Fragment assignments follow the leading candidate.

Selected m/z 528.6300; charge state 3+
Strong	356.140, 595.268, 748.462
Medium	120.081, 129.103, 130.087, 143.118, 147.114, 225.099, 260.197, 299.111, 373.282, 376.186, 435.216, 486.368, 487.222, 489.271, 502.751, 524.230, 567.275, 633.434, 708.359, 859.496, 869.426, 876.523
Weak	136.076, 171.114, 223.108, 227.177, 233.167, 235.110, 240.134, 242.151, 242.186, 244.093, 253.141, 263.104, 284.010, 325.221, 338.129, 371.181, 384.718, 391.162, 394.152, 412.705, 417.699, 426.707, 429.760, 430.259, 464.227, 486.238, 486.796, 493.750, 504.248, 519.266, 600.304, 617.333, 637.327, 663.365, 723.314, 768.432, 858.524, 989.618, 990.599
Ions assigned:
y1 147.114
y2 260.197
y3 373.282
y4 486.368
y5 633.434
y6 748.462
y7 876.523
y8 989.618
b2 225.099
b3 356.140
b5 524.230
b6 595.268
b7 708.359
y1-18 129.103
y1-17 130.087
y2-18 242.186
y7-17 859.496
y7-18^2 429.760
y8-17^2 486.796
b3-18 338.129
a6 567.275
int LL 227.177
int DF-28 235.110
int PAA 240.134
int LQ 242.151
int QD 244.093
int DF 263.104
int DFL 376.186
int QDF 391.162
int DFLL 489.271
int LQDF 504.248
immonium F 120.081
y7-18^2 iso1 430.259
Proposed peptide: SHMPAALQDFLLLK, probable, 90%
Mods: none
Molecular formula: C73H118N18O19S
Mass error: +8.9 ppm
Intensity explained: 74%
From protein: Dehydrogenase/reductase SDR family member 9 (DHRS9, Q9BPW9)
Residues: 295-308
Protein's organism: Homo sapiens
Order not fixed by the main ion series: S1-H2, P4-A5

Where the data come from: Species: Homo sapiens. Peptide fragmentation: HCD.